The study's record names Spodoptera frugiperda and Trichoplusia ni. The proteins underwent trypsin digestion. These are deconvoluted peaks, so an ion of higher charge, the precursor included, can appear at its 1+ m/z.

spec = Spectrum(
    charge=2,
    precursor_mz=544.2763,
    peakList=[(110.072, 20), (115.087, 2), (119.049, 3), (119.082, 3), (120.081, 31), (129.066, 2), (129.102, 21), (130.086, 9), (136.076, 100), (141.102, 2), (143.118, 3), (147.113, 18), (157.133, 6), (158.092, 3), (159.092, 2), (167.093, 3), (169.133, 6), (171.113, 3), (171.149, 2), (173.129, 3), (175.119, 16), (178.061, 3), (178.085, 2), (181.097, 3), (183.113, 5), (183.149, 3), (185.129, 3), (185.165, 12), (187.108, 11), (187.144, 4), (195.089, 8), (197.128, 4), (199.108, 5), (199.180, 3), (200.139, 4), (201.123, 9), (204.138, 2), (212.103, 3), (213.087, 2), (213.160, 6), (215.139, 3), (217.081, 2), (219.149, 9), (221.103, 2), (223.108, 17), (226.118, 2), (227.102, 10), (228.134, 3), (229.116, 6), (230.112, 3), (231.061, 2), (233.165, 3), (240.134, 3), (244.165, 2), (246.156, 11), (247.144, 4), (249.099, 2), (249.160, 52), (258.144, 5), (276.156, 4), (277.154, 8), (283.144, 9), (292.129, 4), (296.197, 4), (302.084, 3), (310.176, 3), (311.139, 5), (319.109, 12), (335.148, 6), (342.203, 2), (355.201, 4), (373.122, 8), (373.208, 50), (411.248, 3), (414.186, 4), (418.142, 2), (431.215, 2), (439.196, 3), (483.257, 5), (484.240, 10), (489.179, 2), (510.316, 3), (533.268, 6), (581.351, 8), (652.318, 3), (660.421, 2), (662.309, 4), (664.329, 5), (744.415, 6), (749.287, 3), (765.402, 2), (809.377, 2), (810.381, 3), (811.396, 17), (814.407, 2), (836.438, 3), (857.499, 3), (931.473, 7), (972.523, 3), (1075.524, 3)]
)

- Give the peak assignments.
  147.11 -> y1, 276.16 -> y2, 373.21 -> y3, 664.33 -> y5, 811.40 -> y6, 277.15 -> b2, 129.10 -> y1-H2O, 130.09 -> y1-NH3, 258.14 -> y2-H2O, 355.20 -> y3-H2O, 483.26 -> y4-H2O, 484.24 -> y4-NH3, 249.16 -> a2, 199.11 -> internal-PE-CO, 226.12 -> internal-QP, 227.10 -> internal-PE, 283.14 -> internal-FY-CO, 292.13 -> internal-YQ, 311.14 -> internal-FY, 439.20 -> internal-FYQ, 120.08 -> Imm-F, 136.08 -> Imm-Y

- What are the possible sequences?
  #1 YIFYQPEK (99%)